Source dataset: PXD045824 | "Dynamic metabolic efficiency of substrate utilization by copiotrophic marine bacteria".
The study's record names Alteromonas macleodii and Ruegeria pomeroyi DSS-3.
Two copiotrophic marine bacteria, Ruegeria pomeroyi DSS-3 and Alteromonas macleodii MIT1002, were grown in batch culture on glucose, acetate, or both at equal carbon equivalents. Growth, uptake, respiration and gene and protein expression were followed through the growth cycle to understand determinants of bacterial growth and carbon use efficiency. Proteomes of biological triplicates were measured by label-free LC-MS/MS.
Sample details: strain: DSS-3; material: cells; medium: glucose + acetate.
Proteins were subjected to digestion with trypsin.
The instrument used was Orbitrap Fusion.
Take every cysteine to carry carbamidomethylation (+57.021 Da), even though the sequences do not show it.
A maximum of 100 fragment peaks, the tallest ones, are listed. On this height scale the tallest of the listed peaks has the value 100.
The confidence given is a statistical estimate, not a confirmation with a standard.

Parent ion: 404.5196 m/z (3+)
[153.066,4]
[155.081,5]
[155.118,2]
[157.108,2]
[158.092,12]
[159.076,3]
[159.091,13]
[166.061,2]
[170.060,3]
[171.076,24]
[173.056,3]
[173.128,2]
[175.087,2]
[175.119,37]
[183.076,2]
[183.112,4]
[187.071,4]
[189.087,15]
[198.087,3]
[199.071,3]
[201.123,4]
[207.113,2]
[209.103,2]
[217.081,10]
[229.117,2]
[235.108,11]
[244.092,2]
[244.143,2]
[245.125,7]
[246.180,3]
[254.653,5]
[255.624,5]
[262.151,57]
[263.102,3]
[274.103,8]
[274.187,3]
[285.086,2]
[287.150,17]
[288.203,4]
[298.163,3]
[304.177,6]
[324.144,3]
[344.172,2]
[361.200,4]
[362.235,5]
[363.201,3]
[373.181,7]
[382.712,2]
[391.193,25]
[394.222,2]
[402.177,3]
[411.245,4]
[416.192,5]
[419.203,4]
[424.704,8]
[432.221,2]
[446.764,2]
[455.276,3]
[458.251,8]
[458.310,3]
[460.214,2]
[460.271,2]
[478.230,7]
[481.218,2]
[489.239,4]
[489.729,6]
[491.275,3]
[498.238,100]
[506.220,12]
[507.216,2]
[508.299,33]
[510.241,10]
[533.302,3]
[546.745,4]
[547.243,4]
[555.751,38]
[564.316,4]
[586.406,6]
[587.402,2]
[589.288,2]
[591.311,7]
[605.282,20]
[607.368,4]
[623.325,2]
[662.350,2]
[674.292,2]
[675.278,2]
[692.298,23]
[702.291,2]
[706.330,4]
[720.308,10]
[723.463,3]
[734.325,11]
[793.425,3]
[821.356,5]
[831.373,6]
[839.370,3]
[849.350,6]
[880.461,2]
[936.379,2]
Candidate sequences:
1. TDFRWDESR (confidence 99%)
Modified residues: none
Calculated mass: 1210.5367 Da
Error: +0.2 ppm
Intensity explained: 60%
Backbone bonds with an ion: 8 of 8
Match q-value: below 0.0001
Protein: D-alanine--D-alanine ligase (ddl, Q5LU57)
Residues: 250-258
Species: Ruegeria pomeroyi
Precursor neutral mass: 1210.537 Da
Residues whose order the peaks leave open: none
Peak labels: 157.108 -> y1-H2O | 158.092 -> y1-NH3 | 159.091 -> imm W | 175.119 -> y1 | 189.087 -> a2 | 199.071 -> b2-H2O | 217.081 -> b2 | 235.108 -> internal DF-CO | 244.143 -> y2-H2O | 245.125 -> y2-NH3 | 262.151 -> y2 | 263.102 -> internal DF | 304.177 -> internal FR | 373.181 -> y3-H2O | 391.193 -> y3 | 402.177 -> b6-H2O++ | 416.192 -> y6-NH3++ | 419.203 -> internal DFR | 424.704 -> y6++ | 489.729 -> y7-NH3++ | 498.238 -> y7++ | 506.220 -> y4 | 546.745 -> y8-H2O++ | 547.243 -> y8-NH3++ | 555.751 -> y8++ | 605.282 -> internal DFRW | 674.292 -> y5-H2O | 675.278 -> y5-NH3 | 692.298 -> y5 | 706.330 -> b5 | 821.356 -> b6 | 831.373 -> y6-NH3